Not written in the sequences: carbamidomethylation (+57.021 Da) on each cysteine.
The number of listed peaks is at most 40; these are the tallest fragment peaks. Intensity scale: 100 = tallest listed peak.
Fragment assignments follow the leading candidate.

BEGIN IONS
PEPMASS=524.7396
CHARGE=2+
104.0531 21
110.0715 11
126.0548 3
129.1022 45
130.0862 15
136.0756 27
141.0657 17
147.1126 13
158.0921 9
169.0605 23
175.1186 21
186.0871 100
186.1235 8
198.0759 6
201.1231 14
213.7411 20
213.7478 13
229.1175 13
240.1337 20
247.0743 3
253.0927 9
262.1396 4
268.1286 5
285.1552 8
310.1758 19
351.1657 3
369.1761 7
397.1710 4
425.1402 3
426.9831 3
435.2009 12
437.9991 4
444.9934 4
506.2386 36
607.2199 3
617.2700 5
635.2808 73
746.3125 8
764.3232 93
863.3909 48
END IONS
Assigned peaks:
175.12 y(1) +R
435.20 y(3) +ME
506.24 y(4) +A
635.28 y(5) +E
764.32 y(6) +E
863.39 y(7) +V
186.09 b(2) +AN
285.16 b(3) +V
617.27 y(5)-H2O
746.31 y(6)-H2O
169.06 b(2)-NH3
268.13 b(3)-NH3
397.17 b(4)-NH3
158.09 a(2)
201.12 internal-VE-CO
229.12 internal-VE
104.05 imm M
Best hit: ANVEEAMER
Est. probability: 0.99
Calculated monoisotopic mass: 1047.4655 Da | Precursor mass error: -0.8 ppm | Bond coverage: 6 of 8 | From protein: LL-diaminopimelate aminotransferase (dapL, Q55828) | Taxon: Synechocystis sp. | Measured neutral mass: 1047.465 Da | Order not fixed by the main ion series: A1-N2, M7-E8

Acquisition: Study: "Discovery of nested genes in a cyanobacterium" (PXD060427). Biological source: Synechocystis sp. PCC 6803. Protease for the digest: trypsin. The data come from Q Exactive HF. These are deconvoluted peaks, so an ion of higher charge, the precursor included, can appear at its 1+ m/z.